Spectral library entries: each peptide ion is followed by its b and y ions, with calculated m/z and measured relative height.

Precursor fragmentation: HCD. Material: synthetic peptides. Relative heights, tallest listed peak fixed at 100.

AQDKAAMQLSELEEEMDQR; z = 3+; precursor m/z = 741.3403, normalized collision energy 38
175.119 25% [y1], 200.103 21% [b2], 303.178 100% [y2], 418.204 11% [y3], 422.703 4% [b8++], 514.262 6% [b5],
549.245 17% [y4], 585.299 16% [b6], 678.288 17% [y5], 716.340 13% [b7], 807.330 31% [y6], 844.398 14% [b8],
936.373 32% [y7], 1049.457 17% [y8], 1178.499 5% [y9], 1265.531 10% [y10]

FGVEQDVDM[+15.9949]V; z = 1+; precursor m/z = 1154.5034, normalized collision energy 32
205.097 33% [b2], 265.122 35% [y2], 304.166 51% [b3], 380.149 47% [y3], 433.208 63% [b4], 479.217 11% [y4],
561.267 36% [b5], 594.244 9% [y5], 676.294 100% [b6], 722.303 16% [y6], 775.362 26% [b7], 890.389 41% [b8]

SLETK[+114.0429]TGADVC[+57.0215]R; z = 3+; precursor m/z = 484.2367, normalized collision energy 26
175.119 8% [y1], 201.123 86% [b2], 275.126 7% [y4++], 330.166 13% [b3], 335.150 33% [y2], 389.679 7% [y7++],
431.214 6% [b4], 434.218 34% [y3], 510.748 42% [y8++], 549.245 71% [y4], 561.272 70% [y9++], 620.282 28% [y5],
625.793 87% [y10++], 673.352 9% [b5], 677.304 96% [y6], 682.335 8% [y11++], 778.351 100% [y7], 1020.489 6% [y8]

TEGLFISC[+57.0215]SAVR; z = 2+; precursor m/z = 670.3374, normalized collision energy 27
175.119 5% [y1], 231.098 31% [b2], 274.187 2% [y2], 288.119 47% [b3], 345.224 2% [y3], 401.203 17% [b4],
432.257 5% [y4], 470.239 5% [y8++], 548.271 11% [b5], 555.292 2% [y10++], 592.287 15% [y5], 679.319 85% [y6],
792.403 67% [y7], 939.472 100% [y8], 1052.556 8% [y9], 1109.577 55% [y10]